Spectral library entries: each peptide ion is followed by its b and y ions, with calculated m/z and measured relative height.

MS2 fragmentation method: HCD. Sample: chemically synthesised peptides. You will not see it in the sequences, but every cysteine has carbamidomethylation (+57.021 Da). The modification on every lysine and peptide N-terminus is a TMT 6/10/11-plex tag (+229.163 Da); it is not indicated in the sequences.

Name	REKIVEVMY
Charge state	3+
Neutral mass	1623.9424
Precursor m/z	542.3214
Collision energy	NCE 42
> 182.081 = 21 (y1)
> 313.122 = 4 (y2)
> 386.271 = 3 (b1)
> 436.790 = 5 (b3^2+)
> 493.332 = 16 (b4^2+)
> 515.314 = 6 (b2)
> 542.866 = 24 (b5^2+)
> 607.387 = 100 (b6^2+)
> 656.921 = 7 (b7^2+)
> 985.656 = 3 (b4)
> 1213.767 = 9 (b6)
END

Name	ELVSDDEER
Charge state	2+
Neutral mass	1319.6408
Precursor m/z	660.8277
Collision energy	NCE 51
> 175.119 = 95 (y1)
> 304.162 = 53 (y2)
> 359.213 = 100 (b1)
> 433.204 = 29 (y3)
> 472.297 = 58 (b2)
> 548.231 = 16 (y4)
> 571.365 = 18 (b3)
> 658.397 = 5 (b4)
> 663.258 = 2 (y5)
> 750.290 = 2 (y6)
> 773.424 = 8 (b5)
> 849.358 = 2 (y7)
> 888.451 = 8 (b6)
> 962.443 = 2 (y8)
END

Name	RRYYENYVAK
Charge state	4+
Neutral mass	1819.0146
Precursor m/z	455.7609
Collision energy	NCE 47
> 235.817 = 1 (b3^3+)
> 271.690 = 5 (b2^2+)
> 290.171 = 2 (b4^3+)
> 333.185 = 10 (b5^3+)
> 353.222 = 3 (b3^2+)
> 371.200 = 5 (b6^3+)
> 376.276 = 42 (y1)
> 386.271 = 4 (b1)
> 412.247 = 19 (y5^2+)
> 434.753 = 6 (b4^2+)
> 447.313 = 100 (y2)
> 476.769 = 25 (y6^2+)
> 499.274 = 22 (b5^2+)
> 546.381 = 6 (y3)
> 556.296 = 32 (b6^2+)
> 1111.585 = 1 (b6)
END

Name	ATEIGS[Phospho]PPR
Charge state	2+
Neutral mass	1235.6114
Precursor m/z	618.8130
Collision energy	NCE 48
> 175.119 = 86 (y1)
> 272.172 = 14 (y2)
> 301.207 = 31 (b1)
> 369.224 = 50 (y3)
> 402.255 = 24 (b2)
> 531.298 = 100 (b3)
> 644.382 = 29 (b4)
> 701.403 = 8 (b5)
END